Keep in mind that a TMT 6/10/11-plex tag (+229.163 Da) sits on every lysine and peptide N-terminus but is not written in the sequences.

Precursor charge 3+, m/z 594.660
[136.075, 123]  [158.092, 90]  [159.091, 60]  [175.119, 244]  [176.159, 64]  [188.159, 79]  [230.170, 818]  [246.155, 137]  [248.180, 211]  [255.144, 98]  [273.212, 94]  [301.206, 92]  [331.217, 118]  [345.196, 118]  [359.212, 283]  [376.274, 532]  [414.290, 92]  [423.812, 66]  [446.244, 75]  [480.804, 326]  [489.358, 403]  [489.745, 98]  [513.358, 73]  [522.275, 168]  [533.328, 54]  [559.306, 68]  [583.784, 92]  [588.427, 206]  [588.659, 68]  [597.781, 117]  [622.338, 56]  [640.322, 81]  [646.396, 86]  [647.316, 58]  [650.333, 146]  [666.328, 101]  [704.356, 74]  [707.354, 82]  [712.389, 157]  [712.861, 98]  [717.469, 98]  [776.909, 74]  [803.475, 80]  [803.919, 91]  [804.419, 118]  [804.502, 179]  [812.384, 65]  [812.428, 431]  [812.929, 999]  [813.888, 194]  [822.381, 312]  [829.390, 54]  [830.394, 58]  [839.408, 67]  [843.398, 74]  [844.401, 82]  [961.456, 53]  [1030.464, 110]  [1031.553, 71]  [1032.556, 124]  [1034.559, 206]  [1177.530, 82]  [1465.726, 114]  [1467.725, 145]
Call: EYQGDRSEVLK
Confidence: 0.90
Other possibilities: nothing close
Modifications: only the fixed ones; Formula: C72[13C]8H130N18[15N]2O25; Theoretical neutral mass: 1780.9725 Da; Intensity explained: 45%; Bond coverage: 10 of 10; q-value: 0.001; Source protein: PDZ and LIM domain protein Zasp (Zasp52, A1ZA47)
Assigned peaks: 230.170 is whole tag, 376.274 is y1, 489.358 is y2, 480.804 is y6++, 822.381 is b5, 359.212 is b1, 588.427 is y3, 804.502 is y5, 522.275 is b2, 712.389 is y10++, 650.333 is b3, 136.075 is imm. Y, 331.217 is a1, 597.781 is b8++, 489.745 is b6++, 717.469 is y4, 1177.530 is b8-NH3, 707.354 is b4, 588.659 is precursor-H2O+++, 647.316 is b9++, 622.338 is a3, 961.456 is b6-NH3

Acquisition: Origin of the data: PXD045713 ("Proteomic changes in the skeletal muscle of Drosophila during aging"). The sample originates from Drosophila melanogaster. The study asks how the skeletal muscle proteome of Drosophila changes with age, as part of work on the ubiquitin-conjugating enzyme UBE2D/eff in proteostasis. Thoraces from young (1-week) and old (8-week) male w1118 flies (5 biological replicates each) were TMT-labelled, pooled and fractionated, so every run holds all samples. Sample details: run type: fraction series; strain: w1118; material: thorax (skeletal muscle), male; mixed conditions: age 1 week and 8 weeks; fraction: 5. The sample was digested using trypsin. MS instrument: Orbitrap Fusion | fragmentation: HCD.